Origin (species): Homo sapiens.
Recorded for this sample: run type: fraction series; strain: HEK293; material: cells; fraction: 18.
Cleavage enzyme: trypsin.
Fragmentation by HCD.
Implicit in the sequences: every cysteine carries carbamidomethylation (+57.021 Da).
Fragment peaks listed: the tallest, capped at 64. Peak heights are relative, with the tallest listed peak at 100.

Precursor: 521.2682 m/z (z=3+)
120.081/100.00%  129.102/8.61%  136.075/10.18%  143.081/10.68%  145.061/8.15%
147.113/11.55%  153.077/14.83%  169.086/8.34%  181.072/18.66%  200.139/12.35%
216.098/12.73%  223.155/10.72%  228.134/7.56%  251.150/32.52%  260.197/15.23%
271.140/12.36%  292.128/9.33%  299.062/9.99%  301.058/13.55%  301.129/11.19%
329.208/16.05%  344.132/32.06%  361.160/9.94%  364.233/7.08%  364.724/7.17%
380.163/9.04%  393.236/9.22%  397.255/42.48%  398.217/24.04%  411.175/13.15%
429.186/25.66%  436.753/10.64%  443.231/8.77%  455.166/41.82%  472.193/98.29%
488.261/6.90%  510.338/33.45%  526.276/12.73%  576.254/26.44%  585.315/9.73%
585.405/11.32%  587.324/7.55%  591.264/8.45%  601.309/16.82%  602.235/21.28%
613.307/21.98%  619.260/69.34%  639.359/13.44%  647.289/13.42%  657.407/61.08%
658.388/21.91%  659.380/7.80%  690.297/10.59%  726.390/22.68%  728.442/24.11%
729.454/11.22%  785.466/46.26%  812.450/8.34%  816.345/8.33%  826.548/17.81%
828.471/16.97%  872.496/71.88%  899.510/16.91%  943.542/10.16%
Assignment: [Carbamyl]-HYQFASGAFLHIK (99%)
Modified residues: carbamylation on the N-terminus
Formula: C74H104N20O18
Mass error: -0.6 ppm
Matched intensity: 70%
Backbone bonds with an ion: 12 of 12
Organism: Homo sapiens
Residues whose order the peaks leave open: none
Peak annotations:
147.113 y1+
260.197 y2+
397.255 y3+
510.338 y4+
657.407 y5+
329.208 y5++
728.442 y6+
364.724 y6++
785.466 y7+
393.236 y7++
872.496 y8+
436.753 y8++
943.542 y9+
181.072 b1+
344.132 b2+
472.193 b3+
619.260 b4+
690.297 b5+
129.102 y1-H2O+
455.166 b3-NH3+
602.235 b4-NH3+
301.129 b4-H2O++
380.163 b6-H2O++
816.345 b7-H2O+
153.077 a1+
591.264 a4+
145.061 int. SG
216.098 int. ASG
223.155 int. LH-CO
251.150 int. LH
292.128 int. YQ
364.233 int. LHI
398.217 int. FLH
120.081 F immonium
136.075 Y immonium